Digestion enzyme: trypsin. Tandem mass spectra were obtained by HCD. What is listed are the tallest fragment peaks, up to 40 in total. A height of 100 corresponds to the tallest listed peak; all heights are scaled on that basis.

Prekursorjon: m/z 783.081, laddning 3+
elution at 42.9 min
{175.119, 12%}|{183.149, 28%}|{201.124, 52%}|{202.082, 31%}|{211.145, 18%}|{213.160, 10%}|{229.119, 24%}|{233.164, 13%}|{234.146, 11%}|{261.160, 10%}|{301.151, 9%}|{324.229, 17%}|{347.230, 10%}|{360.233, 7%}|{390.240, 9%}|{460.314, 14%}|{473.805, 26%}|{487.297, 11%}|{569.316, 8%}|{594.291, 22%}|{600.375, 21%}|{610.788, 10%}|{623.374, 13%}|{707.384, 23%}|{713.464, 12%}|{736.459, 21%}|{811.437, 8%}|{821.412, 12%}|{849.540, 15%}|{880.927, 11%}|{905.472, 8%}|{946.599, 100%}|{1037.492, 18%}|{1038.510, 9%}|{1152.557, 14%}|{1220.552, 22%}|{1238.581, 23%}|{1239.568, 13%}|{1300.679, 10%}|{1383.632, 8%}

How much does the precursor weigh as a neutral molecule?
2346.221 Da, obtained as 3 × (m/z − 1.00728).

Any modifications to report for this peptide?
No.

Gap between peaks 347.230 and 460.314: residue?
The gap amounts to 113.084; the matching residue is leucine or isoleucine (L/I) at residue mass 113.084.

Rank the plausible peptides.
1) DIVEHINTDNSYPLLYLLSK (confident)

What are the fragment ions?
946.599 is y8, 201.124 is a2, 202.082 is int NS, 183.149 is int PL-CO, 473.805 is y8(2+), 229.119 is b2, 1238.581 is b11, 707.384 is b6, 1220.552 is b11-H2O, 594.291 is b5, 736.459 is y6, 600.375 is int PLLYL, 1037.492 is b9, 211.145 is int PL, 324.229 is int PLL, 849.540 is y7, 460.314 is y4, 623.374 is y5, 713.464 is int PLLYLL, 821.412 is b7, 487.297 is int YPLL, 234.146 is y2, 610.788 is b11-H2O(2+), 213.160 is int IV, 347.230 is y3, 390.240 is int LLY, 1383.632 is b12-H2O

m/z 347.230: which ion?
The ion y3 accounts for m/z 347.230: the last 3 residues (LSK), charge 1+.

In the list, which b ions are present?
b2, b5, b6, b7, b9 and b11.

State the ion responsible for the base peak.
The identity of the m/z 946.599 peak is y8: the last 8 residues (PLLYLLSK), charge 1+.